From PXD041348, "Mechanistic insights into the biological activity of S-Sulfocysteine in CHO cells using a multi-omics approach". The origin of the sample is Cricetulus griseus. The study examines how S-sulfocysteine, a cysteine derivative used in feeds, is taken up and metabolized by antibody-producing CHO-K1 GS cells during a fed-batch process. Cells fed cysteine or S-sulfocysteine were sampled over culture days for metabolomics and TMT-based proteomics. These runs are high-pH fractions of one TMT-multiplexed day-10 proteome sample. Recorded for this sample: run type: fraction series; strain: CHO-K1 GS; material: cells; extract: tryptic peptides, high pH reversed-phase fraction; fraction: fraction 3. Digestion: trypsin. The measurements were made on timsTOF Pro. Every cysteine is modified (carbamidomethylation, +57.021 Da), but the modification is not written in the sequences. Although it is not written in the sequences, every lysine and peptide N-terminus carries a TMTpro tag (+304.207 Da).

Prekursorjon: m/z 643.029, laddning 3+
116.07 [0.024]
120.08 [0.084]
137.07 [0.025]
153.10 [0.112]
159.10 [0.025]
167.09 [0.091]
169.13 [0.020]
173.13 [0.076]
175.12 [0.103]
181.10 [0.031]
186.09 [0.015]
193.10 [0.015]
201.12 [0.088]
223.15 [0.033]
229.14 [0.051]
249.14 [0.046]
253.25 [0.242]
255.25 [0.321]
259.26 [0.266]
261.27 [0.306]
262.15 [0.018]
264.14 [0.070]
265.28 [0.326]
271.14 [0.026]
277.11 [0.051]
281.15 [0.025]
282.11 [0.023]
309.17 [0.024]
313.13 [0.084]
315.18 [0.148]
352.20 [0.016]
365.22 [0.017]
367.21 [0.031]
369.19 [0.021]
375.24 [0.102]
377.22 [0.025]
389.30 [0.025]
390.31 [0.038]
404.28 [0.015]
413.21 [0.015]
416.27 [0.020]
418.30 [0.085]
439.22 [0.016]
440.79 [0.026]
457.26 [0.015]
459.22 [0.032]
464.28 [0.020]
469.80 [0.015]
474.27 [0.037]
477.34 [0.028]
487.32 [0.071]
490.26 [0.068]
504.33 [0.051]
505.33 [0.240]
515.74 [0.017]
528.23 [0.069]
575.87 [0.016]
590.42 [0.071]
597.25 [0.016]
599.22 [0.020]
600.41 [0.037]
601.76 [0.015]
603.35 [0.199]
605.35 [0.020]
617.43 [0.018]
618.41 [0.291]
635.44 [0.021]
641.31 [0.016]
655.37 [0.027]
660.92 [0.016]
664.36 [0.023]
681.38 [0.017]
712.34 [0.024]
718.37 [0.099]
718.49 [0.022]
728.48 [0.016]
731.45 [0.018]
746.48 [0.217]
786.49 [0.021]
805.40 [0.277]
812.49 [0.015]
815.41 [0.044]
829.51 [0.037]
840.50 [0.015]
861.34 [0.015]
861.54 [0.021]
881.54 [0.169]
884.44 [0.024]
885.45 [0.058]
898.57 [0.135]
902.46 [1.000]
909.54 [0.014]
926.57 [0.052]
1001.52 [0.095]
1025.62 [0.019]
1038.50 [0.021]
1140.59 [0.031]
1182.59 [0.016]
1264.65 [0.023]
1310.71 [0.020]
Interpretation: LSLQT[Dehydrated]PVPSDIDISR
Probability correct: 0.90
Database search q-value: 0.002
Neutral mass: 1926.065 Da
Order not fixed by the main ion series: none
Peak identities:
int T[Dehydrated]P-CO: 153.10
y1+: 175.12
int T[Dehydrated]P: 181.10
int SL: 201.12
y2+: 262.15
y3+: 375.24
int T[Dehydrated]PVP: 377.22
a1+: 390.31
int PSDI: 413.21
b1+: 418.30
a2+: 477.34
b2-H2O+: 487.32
y4+: 490.26
b2+: 505.33
int PSDID: 528.23
a3+: 590.42
b3-H2O+: 600.41
y5+: 603.35
b3+: 618.41
y6+: 718.37
b4-H2O+: 728.48
b4+: 746.48
y7+: 805.40
b5-NH3+: 812.49
b5+: 829.51
y8-H2O+: 884.44
a6+: 898.57
y8+: 902.46
b6-NH3+: 909.54
b6+: 926.57
y9+: 1001.52
b7+: 1025.62